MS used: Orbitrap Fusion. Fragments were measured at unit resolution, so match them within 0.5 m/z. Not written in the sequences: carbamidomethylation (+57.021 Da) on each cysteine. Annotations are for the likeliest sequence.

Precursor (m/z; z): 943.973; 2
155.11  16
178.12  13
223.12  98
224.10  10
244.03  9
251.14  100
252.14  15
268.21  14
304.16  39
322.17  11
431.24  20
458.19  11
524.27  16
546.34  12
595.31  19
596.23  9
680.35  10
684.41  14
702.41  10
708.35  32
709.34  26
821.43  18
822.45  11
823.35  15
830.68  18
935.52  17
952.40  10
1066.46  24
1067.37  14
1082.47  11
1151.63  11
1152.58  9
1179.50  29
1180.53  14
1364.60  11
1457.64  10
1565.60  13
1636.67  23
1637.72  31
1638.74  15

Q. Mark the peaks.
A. [(155.11, "y1"), (268.21, "y2"), (431.24, "y3"), (546.34, "y4"), (709.34, "y5"), (823.35, "y6"), (952.40, "y7"), (1066.46, "y8"), (1179.50, "y9"), (1565.60, "y13"), (1636.67, "y14"), (251.14, "b2"), (322.17, "b3"), (524.27, "b5"), (595.31, "b6"), (708.35, "b7"), (821.43, "b8"), (935.52, "b9"), (304.16, "b3-H2O"), (223.12, "a2"), (680.35, "a7"), (596.23, "b6 M+1"), (822.45, "b8 M+1"), (1067.37, "y8 M+1"), (1180.53, "y9 M+1")]

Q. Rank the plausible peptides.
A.
1. HLASDAIINENYDYLK(+8.01), probability 99%